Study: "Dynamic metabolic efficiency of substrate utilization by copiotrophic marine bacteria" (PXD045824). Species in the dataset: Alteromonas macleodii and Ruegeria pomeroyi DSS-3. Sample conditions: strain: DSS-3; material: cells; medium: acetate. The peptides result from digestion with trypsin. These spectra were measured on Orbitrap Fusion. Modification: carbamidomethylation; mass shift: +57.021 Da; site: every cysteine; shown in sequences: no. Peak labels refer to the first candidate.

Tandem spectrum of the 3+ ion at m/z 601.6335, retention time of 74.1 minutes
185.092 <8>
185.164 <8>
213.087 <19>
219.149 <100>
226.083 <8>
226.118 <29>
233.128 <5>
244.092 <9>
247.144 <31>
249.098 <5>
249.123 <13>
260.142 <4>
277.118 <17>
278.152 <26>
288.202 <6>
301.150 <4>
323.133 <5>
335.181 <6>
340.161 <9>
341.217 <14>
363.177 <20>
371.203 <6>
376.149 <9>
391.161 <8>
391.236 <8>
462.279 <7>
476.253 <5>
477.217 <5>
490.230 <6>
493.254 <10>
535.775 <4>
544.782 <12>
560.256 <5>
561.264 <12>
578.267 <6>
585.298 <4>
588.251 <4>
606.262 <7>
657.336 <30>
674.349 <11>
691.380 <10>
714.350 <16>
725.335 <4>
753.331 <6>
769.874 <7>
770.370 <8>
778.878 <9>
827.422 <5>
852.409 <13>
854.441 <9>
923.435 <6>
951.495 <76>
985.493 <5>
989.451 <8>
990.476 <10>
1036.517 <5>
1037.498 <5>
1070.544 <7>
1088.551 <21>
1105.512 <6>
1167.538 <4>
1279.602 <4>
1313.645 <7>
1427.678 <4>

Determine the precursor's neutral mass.
1801.879 Da [(m/z − 1.00728) × 3].

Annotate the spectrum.
m/z 278.152: y2 +MK
m/z 391.236: y3 +L
m/z 462.279: y4 +A
m/z 691.380: y6 +TQ
m/z 854.441: y7 +Y
m/z 951.495: y8 +P
m/z 476.253: y8++
m/z 1088.551: y9 +H
m/z 544.782: y9++
m/z 657.336: y11++ +PQ
m/z 714.350: y12++ +N
m/z 778.878: y13++ +E
m/z 247.144: b2 +VF
m/z 490.230: b4 +EN
m/z 852.409: b7 +PQH
m/z 260.142: y2-H2O
m/z 674.349: y6-NH3
m/z 1070.544: y9-H2O
m/z 535.775: y9-H2O++
m/z 769.874: y13-H2O++
m/z 770.370: y13-NH3++
m/z 219.149: a2
m/z 226.083: internal EN-H2O
m/z 226.118: internal PQ
m/z 244.092: internal EN
m/z 249.123: internal FE-CO
m/z 277.118: internal FE
m/z 301.150: internal TQA
m/z 340.161: internal NPQ
m/z 363.177: internal PQH
m/z 391.161: internal FEN
m/z 477.217: internal NPQH
m/z 561.264: internal PYTQA

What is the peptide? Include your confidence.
{"VFENPQHPYTQALMK": "99%"}